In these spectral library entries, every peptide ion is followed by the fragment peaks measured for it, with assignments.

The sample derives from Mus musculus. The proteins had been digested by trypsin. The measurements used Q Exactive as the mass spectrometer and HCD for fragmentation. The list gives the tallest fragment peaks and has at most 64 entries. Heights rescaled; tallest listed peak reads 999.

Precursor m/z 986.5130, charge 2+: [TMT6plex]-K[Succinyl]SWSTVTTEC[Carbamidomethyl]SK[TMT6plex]
230.170;999(cleaved tag)  376.276;309(y1)  458.282;278(b1)  937.002;228
623.339;215(y3)  954.476;183(y6)  545.314;157(b2)  936.502;145
463.308;135(y2)  853.428;107(y5)  703.399;102(a3)  919.472;100(b5)
172.072;90  818.425;86(b4)  1817.894;86  731.392;83(b3)
186.153;79  1018.542;79(b6)  188.160;77  752.380;73(y4)
901.458;69(b5-H2O)  1816.881;63  1241.626;59(y9)  517.318;56(a2)
978.001;56(precursor-NH3^2)  1053.547;55(y7)  568.366;53  176.160;51
974.675;51  471.314;49  733.536;48  1814.894;47
240.135;47  964.998;44  430.287;41(a1)  816.949;40
990.549;40(a6)  1045.712;39  241.082;37  285.156;36
445.298;36(y2-H2O)  790.428;36(a4)  248.181;33  1154.590;33(y8)
313.244;33  173.150;32  1119.591;32(b7)  978.520;32
527.303;31(b2-H2O)  964.495;30  1000.530;30(b6-H2O)  1349.679;30(b9)
1813.875;30  1514.726;29(y11)  223.108;29  880.974;28
979.040;28  259.093;28  110.072;27  240.098;27
918.520;27  603.381;26  861.594;26  957.041;25
Probability: 90%

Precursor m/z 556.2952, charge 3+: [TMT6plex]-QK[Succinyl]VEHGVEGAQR
158.118;999  188.128;632  110.072;621(immonium H)  375.251;378
716.369;359(y7)  586.340;239(b2)  431.237;222(y4)  814.451;220(b4)
175.119;196(y1)  358.228;162(b1)  685.408;160(b3)  560.279;152(y5)
504.769;142(b6^2)  144.102;137  230.170;131(cleaved tag)  142.086;116
221.103;114  186.076;109  184.133;105  347.218;103
476.259;102(b5^2)  202.144;96  184.097;96  659.348;92(y6)
262.165;89  200.128;87  170.118;84  116.071;84
218.139;80  230.139;71  244.155;71  274.165;65
486.323;65  160.097;64  249.098;61  286.151;59(y2-NH3)
427.218;58(y8^2)  172.133;58  195.088;58  562.373;57
319.223;56  400.887;56  853.427;56(y8)  102.056;54(immonium E)
714.436;54  412.253;51  333.202;47  329.208;47
158.093;46(y1-NH3)  316.985;45  426.251;45  293.674;43(b2^2)
357.238;43  273.181;43  146.081;42  114.092;41
542.269;39(y5-H2O)  453.255;39  418.898;36  657.413;35(a3)
206.139;34  431.275;34  330.234;34(a1)  558.348;33(a2)
Probability: 90%

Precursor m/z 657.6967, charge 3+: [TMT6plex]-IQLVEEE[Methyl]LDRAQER
230.170;999(cleaved tag)  175.119;863(y1)  471.313;854(b2)  584.397;732(b3)
330.183;657(y5^2)  683.466;412(b4)  343.254;412(b1)  503.257;354(y4)
116.071;282  908.481;279  812.508;267(b5)  315.260;266(a1)
907.981;227  515.768;218(y8^2)  941.550;192(b6)  112.087;183(immonium R-NH3)
102.055;175(immonium E)  580.289;168(y9^2)  242.150;160(int(QL))  757.361;158(y6-NH3)
642.330;158(y5-NH3)  158.093;147(y1-NH3)  556.405;141(a3)  907.478;133
870.444;128(y7-NH3)  485.247;121(y4-H2O)  599.327;108  659.354;103(y5)
432.221;103(y3)  214.155;101(int(QL-CO))  806.406;101(y13-NH3^2)  101.071;98(immonium Q)
197.128;97  259.092;94(int(EE))  229.119;90(int(VE))  885.993;88
899.479;88  241.082;84(int(EE-H2O))  188.159;83  343.160;79
714.352;78  676.391;72  1272.593;71(y10-NH3 isotope)  110.072;71
898.972;70  384.141;69  1013.504;68(y8-NH3)  734.916;62(b10^2)
321.670;61(y5-NH3^2)  1145.661;60  360.281;60  884.986;60
655.472;58(a4)  805.910;57(y13-H2O^2)  814.916;57(y13^2)  650.379;57
186.153;56  230.078;56  269.125;56  1084.612;55(b7)
694.347;55(y11^2)  1271.582;54(y10-NH3)  304.162;53(y2)  115.087;53
Probability: 90%

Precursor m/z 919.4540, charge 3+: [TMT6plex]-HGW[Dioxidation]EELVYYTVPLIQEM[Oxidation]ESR
450.706;999(b5^2)  136.076;752(immonium Y)  507.248;632(b6^2)  900.406;364(b5)
386.185;245(b4^2)  1013.490;242(b6)  410.171;211  1054.554;210(y9-CH4SO)
183.149;206(int(PL-CO))  211.144;184(int(PL))  1112.558;184(b7)  321.664;145(b3^2)
299.139;132(int(YY-CO))  247.108;129(int(YT-H2O))  436.709;126  262.151;121(y2)
441.278;107  493.251;104  367.229;88(b1)  230.170;85(cleaved tag)
642.320;85(b3)  441.701;77(b5-H2O^2)  844.417;75(y7-CH4SO)  556.783;75(b7^2)
230.081;70  498.243;70(b6-H2O^2)  771.363;67(b4)  119.049;67
484.246;65  731.332;56(y6-CH4SO)  235.144;53(int(VY-CO))  1118.553;50(y9)
372.189;50  474.231;48(y4-CH4SO)  174.055;46  908.414;45(y7)
175.119;42(y1)  795.331;42(y6)  985.495;42(a6)  603.273;39(y5-CH4SO)
424.251;38(b2)  872.410;38(a5)  307.666;33  265.118;33(int(YT))
327.134;33(int(YY))  102.055;29(immonium E)  241.082;28(int(EE-H2O))  263.139;28(int(VY))
559.779;28(y9^2)  667.271;27(y5)  542.784;27  957.503;26(y8-CH4SO)
1084.563;25(a7)  538.230;25(y4)  324.228;24(int(PLI))  146.060;24
259.092;24(int(EE))  427.704;23  221.142;23  107.050;23
393.144;23  197.129;22(int(VP))  391.194;22(y3)  275.102;22
Probability: 90%

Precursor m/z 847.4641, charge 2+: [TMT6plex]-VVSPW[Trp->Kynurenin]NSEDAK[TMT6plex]
230.170;999(cleaved tag)  329.239;655(b1)  447.313;627(y2)  428.307;408(b2)
301.244;380(a1)  515.340;286(b3)  376.276;210(y1)  110.072;210
716.416;149  198.076;138  235.119;132  1179.588;114(y8)
562.340;111(y3)  188.160;86  400.313;86(a2)  335.135;83
778.416;75(y5)  1266.618;71(y9)  112.113;67  487.346;63(a3)
892.458;59(y6)  1247.611;57(b9)  176.160;53  186.153;50
1537.793;47  629.419;46  1366.682;44(y10 isotope)  328.255;43
166.062;43  1536.793;43  1065.511;41(y7-NH3)  838.956;40(precursor-NH3^2)
1365.685;39(y10)  169.098;37  173.150;35  288.135;35(int(PW[Trp->Kynurenin]))
691.382;34(y4)  317.125;34  174.055;34  497.329;33(b3-H2O)
1099.638;33  207.124;31  485.329;30  362.260;28
490.319;26  175.156;26  1535.784;26  802.469;26(b5)
380.171;26  446.311;25  307.140;25  916.509;25(b6)
875.433;24(y6-NH3)  229.167;24  233.129;23  402.178;23(int(PW[Trp->Kynurenin]N))
216.155;22  1098.634;22  817.465;21  115.087;20
1082.528;20(y7)  328.236;20  282.181;13  591.364;13
Probability: 90%